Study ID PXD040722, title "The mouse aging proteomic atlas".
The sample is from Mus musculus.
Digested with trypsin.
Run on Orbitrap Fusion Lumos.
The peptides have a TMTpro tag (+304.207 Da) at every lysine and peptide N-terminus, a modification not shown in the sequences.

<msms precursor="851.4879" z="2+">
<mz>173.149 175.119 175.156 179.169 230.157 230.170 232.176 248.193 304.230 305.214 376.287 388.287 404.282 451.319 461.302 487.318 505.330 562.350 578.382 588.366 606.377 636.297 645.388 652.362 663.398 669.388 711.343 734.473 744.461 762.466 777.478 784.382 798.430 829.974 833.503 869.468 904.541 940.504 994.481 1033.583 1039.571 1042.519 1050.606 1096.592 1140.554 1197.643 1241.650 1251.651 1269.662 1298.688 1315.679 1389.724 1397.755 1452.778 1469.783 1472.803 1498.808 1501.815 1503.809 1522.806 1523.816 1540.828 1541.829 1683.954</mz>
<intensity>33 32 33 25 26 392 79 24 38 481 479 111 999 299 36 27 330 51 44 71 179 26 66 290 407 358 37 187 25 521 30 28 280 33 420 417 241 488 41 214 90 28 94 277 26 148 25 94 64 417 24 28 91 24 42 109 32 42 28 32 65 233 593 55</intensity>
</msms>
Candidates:
- VTTGVAAEW[+31.9898]K: 0.90
Modifications: dioxidation on W9
Explained intensity: 74%
Cleavages seen: 9 of 9
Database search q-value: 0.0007
Source protein: NADH-ubiquinone oxidoreductase 75 kDa subunit, mitochondrial (Ndufs1, Q91VD9)
Species: Mus musculus
Assigned peaks: 451.319 = y1 | 669.388 = y2 | 798.430 = y3 | 869.468 = y4 | 940.504 = y5 | 1039.571 = y6 | 1096.592 = y7 | 1197.643 = y8 | 1298.688 = y9 | 404.282 = b1 | 505.330 = b2 | 606.377 = b3 | 663.398 = b4 | 762.466 = b5 | 833.503 = b6 | 904.541 = b7 | 1033.583 = b8 | 1251.651 = b9 | 652.362 = y2-17 | 487.318 = b2-18 | 588.366 = b3-18 | 645.388 = b4-18 | 744.461 = b5-18 | 376.287 = a1 | 578.382 = a3 | 734.473 = a5 | 305.214 = cleaved tag